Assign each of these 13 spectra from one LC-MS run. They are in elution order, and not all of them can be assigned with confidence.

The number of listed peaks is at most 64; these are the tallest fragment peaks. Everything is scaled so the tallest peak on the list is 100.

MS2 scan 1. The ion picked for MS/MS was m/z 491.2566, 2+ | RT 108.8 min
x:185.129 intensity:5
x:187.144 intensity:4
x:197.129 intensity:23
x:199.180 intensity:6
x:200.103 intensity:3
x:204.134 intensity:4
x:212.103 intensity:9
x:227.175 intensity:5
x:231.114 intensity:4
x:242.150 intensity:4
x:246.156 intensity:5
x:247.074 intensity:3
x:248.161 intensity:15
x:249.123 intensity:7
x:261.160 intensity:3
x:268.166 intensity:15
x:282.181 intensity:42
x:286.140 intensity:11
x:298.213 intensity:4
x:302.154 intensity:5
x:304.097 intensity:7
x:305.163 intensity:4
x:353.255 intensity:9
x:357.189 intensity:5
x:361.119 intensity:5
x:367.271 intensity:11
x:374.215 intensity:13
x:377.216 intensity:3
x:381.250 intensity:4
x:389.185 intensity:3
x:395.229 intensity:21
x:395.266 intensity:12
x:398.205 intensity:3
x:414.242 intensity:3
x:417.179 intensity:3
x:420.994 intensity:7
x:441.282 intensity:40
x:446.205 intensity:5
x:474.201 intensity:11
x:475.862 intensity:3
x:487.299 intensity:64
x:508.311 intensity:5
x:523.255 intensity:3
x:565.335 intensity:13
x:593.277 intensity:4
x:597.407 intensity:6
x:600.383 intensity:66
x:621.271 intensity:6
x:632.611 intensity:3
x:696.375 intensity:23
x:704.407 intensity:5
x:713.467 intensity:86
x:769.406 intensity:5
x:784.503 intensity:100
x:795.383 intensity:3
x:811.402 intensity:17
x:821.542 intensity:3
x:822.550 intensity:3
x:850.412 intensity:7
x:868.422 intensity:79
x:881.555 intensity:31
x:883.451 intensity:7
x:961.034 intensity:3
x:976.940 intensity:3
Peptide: IGDMGLFTK (99%)
Peak assignments:
ion	m/z
y2	248.16
b3	286.14
MGL internal	302.15
GDM internal	304.10
GDMG internal	361.12
y3-18	377.22
a4	389.19
y3	395.23
b4	417.18
a5	446.21
b5	474.20
y4	508.31
y5	565.34
y6	696.38
y7	811.40
y8-18	850.41
y8	868.42
Likely co-fragmented peptide: VPALILQAR (2+, m/z 490.82): b2 197.13, y2 246.16, b3 268.17, y3 374.22, b4 381.25, y4 487.30, y5 600.38, y6 713.47, y7 784.50, y8 881.56

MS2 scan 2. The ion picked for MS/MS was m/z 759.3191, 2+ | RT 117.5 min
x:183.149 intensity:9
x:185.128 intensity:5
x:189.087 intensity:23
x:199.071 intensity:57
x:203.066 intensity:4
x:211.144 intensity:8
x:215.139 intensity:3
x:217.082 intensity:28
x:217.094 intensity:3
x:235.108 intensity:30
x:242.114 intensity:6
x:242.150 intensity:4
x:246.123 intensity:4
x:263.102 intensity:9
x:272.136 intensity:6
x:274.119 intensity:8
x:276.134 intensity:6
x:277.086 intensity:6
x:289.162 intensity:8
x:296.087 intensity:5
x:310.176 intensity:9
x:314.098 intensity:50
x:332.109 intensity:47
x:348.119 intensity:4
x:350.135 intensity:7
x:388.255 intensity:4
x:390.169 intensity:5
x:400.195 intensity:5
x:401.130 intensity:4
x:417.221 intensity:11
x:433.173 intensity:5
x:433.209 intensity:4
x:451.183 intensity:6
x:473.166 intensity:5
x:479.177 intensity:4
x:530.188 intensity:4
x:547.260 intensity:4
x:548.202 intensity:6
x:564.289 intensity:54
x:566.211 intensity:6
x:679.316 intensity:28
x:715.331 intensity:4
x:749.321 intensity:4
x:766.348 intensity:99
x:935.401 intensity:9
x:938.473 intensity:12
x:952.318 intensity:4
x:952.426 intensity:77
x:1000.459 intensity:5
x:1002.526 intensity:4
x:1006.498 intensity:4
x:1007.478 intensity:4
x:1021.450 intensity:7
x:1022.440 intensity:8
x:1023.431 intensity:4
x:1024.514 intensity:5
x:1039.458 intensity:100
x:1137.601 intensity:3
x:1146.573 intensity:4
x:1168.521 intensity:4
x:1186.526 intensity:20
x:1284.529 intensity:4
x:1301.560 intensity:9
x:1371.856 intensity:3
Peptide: DTDFSWSDFQNR (99%)
Peak assignments:
ion	m/z
a2	189.09
b2-18	199.07
SD internal	203.07
b2	217.08
FS internal	235.11
SW-28 internal	246.12
DF internal	263.10
y2-17	272.14
SW internal	274.12
FQ internal	276.13
y2	289.16
b3-18	314.10
b3	332.11
DFS internal	350.14
y3-17	400.20
y3	417.22
a4	451.18
b4	479.18
y4-17	547.26
b5-18	548.20
y4	564.29
b5	566.21
y5	679.32
y6-17	749.32
y6	766.35
y7-17	935.40
y7	952.43
y8-18	1021.45
y8-17	1022.44
y8	1039.46
y9-18	1168.52
y9	1186.53
y10-17	1284.53
y10	1301.56

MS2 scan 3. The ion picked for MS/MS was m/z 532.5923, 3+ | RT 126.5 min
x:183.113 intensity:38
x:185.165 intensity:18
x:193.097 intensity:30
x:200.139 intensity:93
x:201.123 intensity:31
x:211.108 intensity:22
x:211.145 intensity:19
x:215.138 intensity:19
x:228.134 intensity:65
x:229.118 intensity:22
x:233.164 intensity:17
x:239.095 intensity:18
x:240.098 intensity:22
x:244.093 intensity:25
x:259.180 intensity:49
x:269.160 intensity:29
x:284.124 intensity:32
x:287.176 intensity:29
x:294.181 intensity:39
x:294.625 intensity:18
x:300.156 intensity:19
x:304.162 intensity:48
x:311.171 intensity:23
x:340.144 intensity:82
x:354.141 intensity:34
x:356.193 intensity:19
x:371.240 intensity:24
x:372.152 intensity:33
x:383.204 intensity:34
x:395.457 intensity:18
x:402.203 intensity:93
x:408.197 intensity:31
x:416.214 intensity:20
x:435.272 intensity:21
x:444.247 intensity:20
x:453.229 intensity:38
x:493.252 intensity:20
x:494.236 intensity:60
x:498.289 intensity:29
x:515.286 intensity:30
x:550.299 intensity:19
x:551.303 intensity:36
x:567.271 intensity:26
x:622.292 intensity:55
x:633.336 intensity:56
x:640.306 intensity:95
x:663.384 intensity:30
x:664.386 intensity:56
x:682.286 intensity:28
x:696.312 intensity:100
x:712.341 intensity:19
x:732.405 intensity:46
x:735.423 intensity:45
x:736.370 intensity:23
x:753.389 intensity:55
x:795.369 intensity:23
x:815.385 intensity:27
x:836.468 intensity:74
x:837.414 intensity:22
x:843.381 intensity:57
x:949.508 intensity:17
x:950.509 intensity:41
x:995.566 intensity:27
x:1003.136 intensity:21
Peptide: MAHINEFIEQNLH (99%)
Peak assignments:
ion	m/z
y2	269.16
b3	340.14
EQN-18 internal	354.14
QNL internal	356.19
EQN internal	372.15
y3	383.20
b4	453.23
y4-18	493.25
y4-17	494.24
b5	567.27
y5-18	622.29
y5	640.31
b6	696.31
b12-17^2	712.34
y6-17	736.37
y6	753.39
a7	815.39
b7	843.38

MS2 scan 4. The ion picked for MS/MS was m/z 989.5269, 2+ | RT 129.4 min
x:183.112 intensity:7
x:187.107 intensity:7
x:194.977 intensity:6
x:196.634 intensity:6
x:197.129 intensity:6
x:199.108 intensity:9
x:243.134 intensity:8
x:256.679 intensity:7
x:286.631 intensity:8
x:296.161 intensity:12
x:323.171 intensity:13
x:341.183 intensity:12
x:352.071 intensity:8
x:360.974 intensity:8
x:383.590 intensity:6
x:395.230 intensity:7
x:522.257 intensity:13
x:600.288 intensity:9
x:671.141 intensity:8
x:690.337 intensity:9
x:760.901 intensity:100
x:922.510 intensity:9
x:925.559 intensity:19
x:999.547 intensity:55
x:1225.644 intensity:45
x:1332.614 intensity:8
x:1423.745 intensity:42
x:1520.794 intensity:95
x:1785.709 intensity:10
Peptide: ISVSAPPTPEPLVLSGEER (90%)
Peak assignments:
ion	m/z
b2-18	183.11
SV internal	187.11
PT internal	199.11
PPT internal	296.16
PPTPE internal	522.26
y6	690.34
y14^2	760.90
y9	999.55
y11	1225.64
y13	1423.75
y14	1520.79

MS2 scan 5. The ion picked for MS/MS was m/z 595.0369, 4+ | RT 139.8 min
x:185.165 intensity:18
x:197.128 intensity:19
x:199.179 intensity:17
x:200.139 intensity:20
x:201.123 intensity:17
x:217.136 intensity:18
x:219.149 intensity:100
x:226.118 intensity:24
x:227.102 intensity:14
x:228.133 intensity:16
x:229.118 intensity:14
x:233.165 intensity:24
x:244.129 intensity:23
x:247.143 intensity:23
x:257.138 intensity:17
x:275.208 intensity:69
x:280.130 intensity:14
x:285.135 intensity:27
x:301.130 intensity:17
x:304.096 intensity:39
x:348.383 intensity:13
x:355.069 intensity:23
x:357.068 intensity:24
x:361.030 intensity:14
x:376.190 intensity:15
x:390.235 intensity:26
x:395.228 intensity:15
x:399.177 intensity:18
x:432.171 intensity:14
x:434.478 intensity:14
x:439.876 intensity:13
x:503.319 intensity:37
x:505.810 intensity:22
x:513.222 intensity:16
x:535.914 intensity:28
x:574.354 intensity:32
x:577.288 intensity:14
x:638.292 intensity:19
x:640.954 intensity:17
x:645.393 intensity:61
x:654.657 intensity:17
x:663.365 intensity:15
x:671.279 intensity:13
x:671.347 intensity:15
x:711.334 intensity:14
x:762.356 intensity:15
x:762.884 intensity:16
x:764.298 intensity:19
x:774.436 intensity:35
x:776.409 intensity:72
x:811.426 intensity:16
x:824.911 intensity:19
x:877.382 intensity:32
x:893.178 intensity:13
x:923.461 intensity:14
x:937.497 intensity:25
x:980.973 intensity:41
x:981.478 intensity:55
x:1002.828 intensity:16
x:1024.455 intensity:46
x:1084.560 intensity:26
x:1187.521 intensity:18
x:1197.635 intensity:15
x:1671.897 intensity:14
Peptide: DGMIDGQYHYLFYEAALDKK (99%)
Peak assignments:
ion	m/z
y2	275.21
b3	304.10
y3	390.24
y4	503.32
y5	574.35
y6	645.39
y7	774.44
y15^2	923.46
y8	937.50
y16^2	980.97
y16^2 M+1	981.48
y9	1084.56

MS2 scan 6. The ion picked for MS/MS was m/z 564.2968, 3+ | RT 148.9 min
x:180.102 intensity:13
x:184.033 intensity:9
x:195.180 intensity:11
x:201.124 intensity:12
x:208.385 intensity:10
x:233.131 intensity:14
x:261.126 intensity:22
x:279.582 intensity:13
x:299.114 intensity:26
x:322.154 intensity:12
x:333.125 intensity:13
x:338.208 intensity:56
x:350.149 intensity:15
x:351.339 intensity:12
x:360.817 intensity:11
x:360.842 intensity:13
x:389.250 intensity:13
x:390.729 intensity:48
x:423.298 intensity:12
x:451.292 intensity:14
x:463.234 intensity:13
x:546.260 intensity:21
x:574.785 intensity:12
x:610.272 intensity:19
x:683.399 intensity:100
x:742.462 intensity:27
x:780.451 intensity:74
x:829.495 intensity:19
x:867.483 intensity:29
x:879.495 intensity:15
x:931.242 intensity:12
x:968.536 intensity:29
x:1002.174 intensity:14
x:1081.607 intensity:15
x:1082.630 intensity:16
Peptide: WYLM[Oxidation]ITSPPWRPK (99%)
Peak assignments:
ion	m/z
LM[Oxidation]-28 internal	233.13
LM[Oxidation] internal	261.13
a2	322.15
b2	350.15
y6^2	390.73
b3	463.23
b4	610.27
y5	683.40
y6	780.45
y7	867.48
y8	968.54
y9	1081.61

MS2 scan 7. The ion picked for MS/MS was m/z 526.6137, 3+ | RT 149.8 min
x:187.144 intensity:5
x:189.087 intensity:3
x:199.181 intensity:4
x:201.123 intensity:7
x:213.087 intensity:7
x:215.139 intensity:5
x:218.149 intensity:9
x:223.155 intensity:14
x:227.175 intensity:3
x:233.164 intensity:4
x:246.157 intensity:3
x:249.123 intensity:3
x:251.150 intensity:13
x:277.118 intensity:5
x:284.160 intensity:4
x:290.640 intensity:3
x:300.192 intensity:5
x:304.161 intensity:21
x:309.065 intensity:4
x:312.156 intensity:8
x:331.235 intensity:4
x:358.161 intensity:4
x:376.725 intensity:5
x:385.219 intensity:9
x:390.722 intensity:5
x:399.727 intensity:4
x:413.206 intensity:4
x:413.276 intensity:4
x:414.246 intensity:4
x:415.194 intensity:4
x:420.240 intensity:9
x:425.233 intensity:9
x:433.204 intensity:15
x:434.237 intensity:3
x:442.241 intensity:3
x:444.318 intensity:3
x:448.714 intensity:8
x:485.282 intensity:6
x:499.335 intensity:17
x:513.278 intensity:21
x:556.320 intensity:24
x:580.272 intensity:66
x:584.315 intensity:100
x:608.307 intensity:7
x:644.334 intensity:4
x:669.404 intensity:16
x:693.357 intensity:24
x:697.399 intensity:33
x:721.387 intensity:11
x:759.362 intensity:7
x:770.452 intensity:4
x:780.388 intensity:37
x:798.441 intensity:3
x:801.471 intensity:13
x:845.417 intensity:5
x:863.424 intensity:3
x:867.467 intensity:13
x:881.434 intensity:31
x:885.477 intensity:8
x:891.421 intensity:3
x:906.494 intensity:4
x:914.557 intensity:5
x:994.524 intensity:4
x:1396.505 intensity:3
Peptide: RLDGAALTSLFEER (99%)
Peak assignments:
ion	m/z
LT-28 internal	187.14
TS internal	189.09
SL internal	201.12
LT internal	215.14
FE-28 internal	249.12
FE internal	277.12
y4^2	290.64
y2	304.16
b3	385.22
b8-18^2	390.72
b8^2	399.73
a4	414.25
y3-18	415.19
y3	433.20
b9-18^2	434.24
b4	442.24
a5	485.28
b5	513.28
a6	556.32
y4	580.27
b6	584.32
a7	669.40
y5	693.36
b7	697.40
a8	770.45
y6	780.39
b8	798.44
y7-18	863.42
b9-18	867.47
y7	881.43
b9	885.48
y8	994.52

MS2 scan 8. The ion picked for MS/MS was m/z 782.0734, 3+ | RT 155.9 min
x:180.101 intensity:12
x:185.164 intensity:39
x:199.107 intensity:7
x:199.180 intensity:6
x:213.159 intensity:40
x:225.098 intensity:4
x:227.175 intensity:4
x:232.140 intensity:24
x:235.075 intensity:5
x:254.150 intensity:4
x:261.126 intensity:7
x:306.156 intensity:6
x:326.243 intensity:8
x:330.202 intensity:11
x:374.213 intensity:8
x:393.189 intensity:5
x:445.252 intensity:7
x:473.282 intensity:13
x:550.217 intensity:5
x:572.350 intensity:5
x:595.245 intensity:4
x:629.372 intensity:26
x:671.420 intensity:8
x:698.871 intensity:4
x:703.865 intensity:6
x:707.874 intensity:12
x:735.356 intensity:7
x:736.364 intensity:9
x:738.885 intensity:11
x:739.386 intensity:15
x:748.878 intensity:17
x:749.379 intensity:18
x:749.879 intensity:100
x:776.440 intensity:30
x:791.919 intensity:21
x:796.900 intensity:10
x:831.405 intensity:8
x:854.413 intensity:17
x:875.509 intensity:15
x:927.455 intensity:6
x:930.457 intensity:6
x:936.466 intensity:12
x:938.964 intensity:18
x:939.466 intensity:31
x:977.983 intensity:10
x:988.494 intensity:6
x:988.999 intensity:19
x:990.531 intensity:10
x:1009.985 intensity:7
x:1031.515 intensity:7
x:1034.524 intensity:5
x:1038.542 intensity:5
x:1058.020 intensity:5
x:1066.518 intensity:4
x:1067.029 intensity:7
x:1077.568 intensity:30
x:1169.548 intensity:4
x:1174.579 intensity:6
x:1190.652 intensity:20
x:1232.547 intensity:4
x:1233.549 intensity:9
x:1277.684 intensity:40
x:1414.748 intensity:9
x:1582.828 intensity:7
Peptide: VLIM[Oxidation]SSDPAHSLSDVFGVQIGR (99%)
Peak assignments:
ion	m/z
a2	185.16
LI-28 internal	199.18
b2	213.16
HS internal	225.10
LI internal	227.18
y2	232.14
M[Oxidation]S internal	235.08
IM[Oxidation] internal	261.13
PAH internal	306.16
b3	326.24
LIM[Oxidation] internal	374.21
PAHS internal	393.19
b4	473.28
y5	572.35
y6	629.37
y13-18^2	698.87
y13^2	707.87
b14^2	735.36
y7	776.44
y15^2	791.92
y8	875.51
b18-18^2	927.46
b9	930.46
b18^2	936.47
y19-64^2	977.98
y9	990.53
y19^2	1009.99
y20-64^2	1034.52
y20-17^2	1058.02
y20^2	1066.52
y20^2 M+1	1067.03
y10	1077.57
y11	1190.65
y12	1277.68
y13	1414.75
y15	1582.83

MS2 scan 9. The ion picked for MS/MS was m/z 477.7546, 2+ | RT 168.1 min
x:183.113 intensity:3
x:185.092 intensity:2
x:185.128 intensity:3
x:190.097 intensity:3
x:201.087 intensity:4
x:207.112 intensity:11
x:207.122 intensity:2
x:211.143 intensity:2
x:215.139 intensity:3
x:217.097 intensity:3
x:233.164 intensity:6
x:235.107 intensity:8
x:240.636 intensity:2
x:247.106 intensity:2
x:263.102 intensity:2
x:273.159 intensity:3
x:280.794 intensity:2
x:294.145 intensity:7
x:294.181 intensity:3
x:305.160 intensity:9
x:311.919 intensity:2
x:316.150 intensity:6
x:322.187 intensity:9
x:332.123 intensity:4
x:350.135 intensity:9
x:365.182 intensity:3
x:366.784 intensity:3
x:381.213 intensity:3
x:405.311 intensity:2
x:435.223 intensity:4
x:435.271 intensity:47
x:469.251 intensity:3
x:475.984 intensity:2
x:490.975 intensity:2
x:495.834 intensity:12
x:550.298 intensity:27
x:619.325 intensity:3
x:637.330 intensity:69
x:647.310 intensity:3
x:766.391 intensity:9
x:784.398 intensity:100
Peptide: GIFSDLFR (99%)
Peak assignments:
ion	m/z
FS-28 internal	207.11
FS-18 internal	217.10
FS internal	235.11
y2-17	305.16
SDL internal	316.15
y2	322.19
FSD-18 internal	332.12
FSD internal	350.14
y3	435.27
y4	550.30
y5-18	619.33
y5	637.33
y6-18	766.39
y6	784.40

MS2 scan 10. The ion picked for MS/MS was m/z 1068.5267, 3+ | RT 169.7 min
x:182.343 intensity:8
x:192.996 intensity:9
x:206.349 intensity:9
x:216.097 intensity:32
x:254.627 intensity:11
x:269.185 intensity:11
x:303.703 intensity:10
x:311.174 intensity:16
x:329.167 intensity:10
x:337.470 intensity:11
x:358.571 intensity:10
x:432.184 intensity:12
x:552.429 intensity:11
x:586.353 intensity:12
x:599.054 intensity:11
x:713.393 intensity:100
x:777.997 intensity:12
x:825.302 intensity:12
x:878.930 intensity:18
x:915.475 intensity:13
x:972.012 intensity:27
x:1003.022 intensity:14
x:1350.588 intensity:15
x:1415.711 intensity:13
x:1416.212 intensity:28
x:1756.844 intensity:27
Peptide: SQGTPSAFQLEDIGAVRPTSFWDPNVIDR (60%) or none of these (40%)
Peak assignments:
ion	m/z
b2	216.10
PNV internal	311.17
y6	713.39
y16^2	915.48
y17^2	972.01
y25^2	1415.71
y25^2 M+1	1416.21

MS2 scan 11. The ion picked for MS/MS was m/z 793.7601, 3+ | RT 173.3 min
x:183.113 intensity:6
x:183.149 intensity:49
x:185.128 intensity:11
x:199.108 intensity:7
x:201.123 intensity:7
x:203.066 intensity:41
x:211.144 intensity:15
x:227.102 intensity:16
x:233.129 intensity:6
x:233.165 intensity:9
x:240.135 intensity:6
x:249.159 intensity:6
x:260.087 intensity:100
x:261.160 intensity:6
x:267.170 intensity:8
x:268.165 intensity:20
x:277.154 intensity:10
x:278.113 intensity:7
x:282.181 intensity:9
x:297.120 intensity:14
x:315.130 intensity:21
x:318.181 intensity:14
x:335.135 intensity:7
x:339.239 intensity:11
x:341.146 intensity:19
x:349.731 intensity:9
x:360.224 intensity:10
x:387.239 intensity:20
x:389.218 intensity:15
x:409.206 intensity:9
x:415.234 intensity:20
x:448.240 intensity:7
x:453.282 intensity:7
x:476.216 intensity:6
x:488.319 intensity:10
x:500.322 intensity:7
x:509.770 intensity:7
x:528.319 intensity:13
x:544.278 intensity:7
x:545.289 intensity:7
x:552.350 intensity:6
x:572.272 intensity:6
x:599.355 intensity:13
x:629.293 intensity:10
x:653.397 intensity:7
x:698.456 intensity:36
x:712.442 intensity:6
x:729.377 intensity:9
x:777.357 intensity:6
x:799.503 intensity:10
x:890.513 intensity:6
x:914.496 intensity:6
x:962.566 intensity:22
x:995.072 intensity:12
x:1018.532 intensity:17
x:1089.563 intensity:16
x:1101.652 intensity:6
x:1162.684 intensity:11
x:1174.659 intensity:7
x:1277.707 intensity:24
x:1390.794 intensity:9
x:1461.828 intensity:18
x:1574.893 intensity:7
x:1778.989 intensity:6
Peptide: SDGMPIGFIAIDSIYTPIKNVK (99%)
Peak assignments:
ion	m/z
b2	203.07
b3	260.09
PIG internal	268.17
IGF internal	318.18
PIK internal	339.24
y6^2	349.73
y3	360.22
GFIA internal	389.22
PIGF internal	415.23
PIKN internal	453.28
y4	488.32
PIGFI internal	528.32
PIKNV internal	552.35
PIGFIA internal	599.36
y6	698.46
y7	799.50
y8	962.57
y18^2	995.07
y10	1162.68
y11	1277.71
y12	1390.79
y13	1461.83
y16	1778.99

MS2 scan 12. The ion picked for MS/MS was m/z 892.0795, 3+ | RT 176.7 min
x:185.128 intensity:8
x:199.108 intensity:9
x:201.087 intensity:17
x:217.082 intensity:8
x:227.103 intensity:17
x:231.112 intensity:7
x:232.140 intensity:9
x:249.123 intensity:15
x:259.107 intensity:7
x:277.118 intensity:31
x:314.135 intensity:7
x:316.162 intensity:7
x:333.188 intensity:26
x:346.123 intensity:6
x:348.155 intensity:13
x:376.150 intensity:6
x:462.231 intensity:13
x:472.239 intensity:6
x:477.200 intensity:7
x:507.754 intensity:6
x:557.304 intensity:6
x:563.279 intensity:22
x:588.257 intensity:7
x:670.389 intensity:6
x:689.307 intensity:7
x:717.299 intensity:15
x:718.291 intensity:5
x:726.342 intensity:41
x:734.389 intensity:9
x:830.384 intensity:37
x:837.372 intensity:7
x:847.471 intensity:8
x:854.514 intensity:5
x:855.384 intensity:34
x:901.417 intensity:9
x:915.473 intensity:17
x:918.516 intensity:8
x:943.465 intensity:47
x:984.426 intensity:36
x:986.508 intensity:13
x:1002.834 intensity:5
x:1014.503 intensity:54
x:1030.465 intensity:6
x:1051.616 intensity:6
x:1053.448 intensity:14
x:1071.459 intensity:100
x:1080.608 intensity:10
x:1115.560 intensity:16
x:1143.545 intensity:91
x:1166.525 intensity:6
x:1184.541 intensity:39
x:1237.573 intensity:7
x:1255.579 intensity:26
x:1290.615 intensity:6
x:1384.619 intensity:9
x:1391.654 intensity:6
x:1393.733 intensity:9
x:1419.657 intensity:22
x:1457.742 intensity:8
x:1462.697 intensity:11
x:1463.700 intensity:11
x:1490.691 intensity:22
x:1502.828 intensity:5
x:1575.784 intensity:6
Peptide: AMNRDELLAEFEAISEEYTETGR (99%)
Peak assignments:
ion	m/z
LA internal	185.13
AE internal	201.09
SE internal	217.08
y2	232.14
EF-28 internal	249.12
EF-18 internal	259.11
EF internal	277.12
y3-17	316.16
y3	333.19
SEE internal	346.12
AEF internal	348.16
y4	462.23
b8^2	472.24
AEFE internal	477.20
b9^2	507.75
y5	563.28
b5	588.26
a6	689.31
b6	717.30
y6	726.34
b7	830.38
y7-18	837.37
y7	855.38
b16-18^2	901.42
a8	915.47
b8	943.47
y8	984.43
a9	986.51
b9	1014.50
y9-18	1053.45
y9	1071.46
b10	1143.55
y10-18	1166.53
y10	1184.54
y11-18	1237.57
y11	1255.58
b11	1290.62
y12	1384.62
a12	1391.65
b12	1419.66
a13	1462.70
a13 M+1	1463.70
b13	1490.69

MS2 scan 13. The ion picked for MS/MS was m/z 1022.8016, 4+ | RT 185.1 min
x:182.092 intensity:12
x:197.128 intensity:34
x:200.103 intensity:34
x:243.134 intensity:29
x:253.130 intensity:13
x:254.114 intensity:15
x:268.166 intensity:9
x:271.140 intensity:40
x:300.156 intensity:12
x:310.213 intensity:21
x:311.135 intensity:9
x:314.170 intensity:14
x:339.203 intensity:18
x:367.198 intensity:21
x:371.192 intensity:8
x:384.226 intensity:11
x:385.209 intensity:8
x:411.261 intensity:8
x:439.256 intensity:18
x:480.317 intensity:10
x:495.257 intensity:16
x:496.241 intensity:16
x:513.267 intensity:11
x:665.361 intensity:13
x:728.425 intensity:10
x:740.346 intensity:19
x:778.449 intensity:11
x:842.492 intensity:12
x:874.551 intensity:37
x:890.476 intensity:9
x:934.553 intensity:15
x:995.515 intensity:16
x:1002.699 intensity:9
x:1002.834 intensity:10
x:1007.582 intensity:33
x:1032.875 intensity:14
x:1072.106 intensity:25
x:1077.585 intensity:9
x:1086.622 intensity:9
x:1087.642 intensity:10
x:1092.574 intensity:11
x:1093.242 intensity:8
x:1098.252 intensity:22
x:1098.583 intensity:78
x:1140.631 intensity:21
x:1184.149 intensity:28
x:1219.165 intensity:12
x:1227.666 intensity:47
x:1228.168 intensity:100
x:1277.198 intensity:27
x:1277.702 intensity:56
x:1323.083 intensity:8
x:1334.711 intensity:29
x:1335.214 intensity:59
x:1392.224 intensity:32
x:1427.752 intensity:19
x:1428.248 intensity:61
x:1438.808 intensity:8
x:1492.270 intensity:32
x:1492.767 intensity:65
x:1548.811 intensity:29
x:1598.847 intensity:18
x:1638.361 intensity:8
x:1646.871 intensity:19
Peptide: QAALELGLPVLEADDVSSHEFALQVAAARPDVIVVAAFR (99%)
Peak assignments:
ion	m/z
b2-18	182.09
PV internal	197.13
b2	200.10
LE internal	243.13
b3-18	253.13
b3-17	254.11
GLP internal	268.17
b3	271.14
ELG internal	300.16
LPV internal	310.21
ALE internal	314.17
b4-17	367.20
b4	384.23
AALE internal	385.21
PVLE internal	439.26
b5-18	495.26
b5-17	496.24
b5	513.27
b7-18	665.36
y14^2	728.43
b8-18	778.45
y8	874.55
y19^2	1007.58
y29^3	1032.88
y20^2	1072.11
y10	1086.62
b11-18	1087.64
y31^3	1098.25
y31^3 M+1	1098.58
y21^2	1140.63
y22^2	1184.15
y23^2	1227.67
y23^2 M+1	1228.17
y24^2	1277.20
y24^2 M+1	1277.70
y25^2	1334.71
y25^2 M+1	1335.21
y26^2	1392.22
y27^2	1427.75
y27^2 M+1	1428.25
y14-17	1438.81
y28^2	1492.27
b29-18^2	1492.77
y29^2	1548.81
y31-17^2	1638.36
y31^2	1646.87

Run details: Source species: Chlorobaculum tepidum TLS. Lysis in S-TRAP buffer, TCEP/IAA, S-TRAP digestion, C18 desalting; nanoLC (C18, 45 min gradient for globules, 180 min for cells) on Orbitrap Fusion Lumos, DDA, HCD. Sample conditions: material: whole cell lysate; time: 40 hours post incubation. Proteins were digested with trypsin. Fragmentation was done with HCD.